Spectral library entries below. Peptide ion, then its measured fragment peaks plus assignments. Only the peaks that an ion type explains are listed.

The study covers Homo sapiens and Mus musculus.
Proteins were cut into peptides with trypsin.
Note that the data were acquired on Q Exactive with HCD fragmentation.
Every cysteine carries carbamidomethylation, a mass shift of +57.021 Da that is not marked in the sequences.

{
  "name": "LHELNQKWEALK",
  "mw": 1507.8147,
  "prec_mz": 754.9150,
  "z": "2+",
  "peakList": [[110.07, 2289, "immonium H"], [129.10, 5860, "y1-H2O"], [130.09, 1785, "y1-NH3"], [147.11, 3198, "y1"], [201.09, 1167, "internal EA"], [223.16, 1516, "a2"], [251.15, 9999, "b2"], [260.20, 1377, "y2"], [331.23, 1516, "y3"], [380.19, 5883, "b3"], [460.28, 1094, "y4"], [493.28, 1012, "b4"], [625.32, 1293, "b10^2+"], [646.36, 1708, "y5"], [673.35, 3438, "b11-NH3^2+"], [681.86, 1489, "b11^2+"], [698.37, 5205, "y11^2+"], [735.37, 1147, "b6"], [746.40, 1012, "precursor-NH3^2+"], [1016.56, 1717, "y8"], [1129.64, 2333, "y9"], [1258.68, 4008, "y10"]]
}
Reliability: 99%

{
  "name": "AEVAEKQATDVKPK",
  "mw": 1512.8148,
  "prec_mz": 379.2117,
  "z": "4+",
  "peakList": [[129.10, 9999, "y1-H2O"], [130.09, 1590, "y1-NH3"], [147.11, 1018, "y1"], [173.09, 5211, "a2"], [201.09, 3050, "b2"], [226.15, 1123, "y2-H2O"], [236.17, 1214, "y4^2+"], [244.17, 4373, "y2"], [372.26, 505, "y3"], [457.24, 502, "internal AEKQ"], [471.33, 983, "y4"], [572.32, 478, "y10^2+"], [586.36, 1359, "y5"], [607.84, 1437, "y11^2+"], [687.40, 560, "y6"]]
}
Reliability: 99%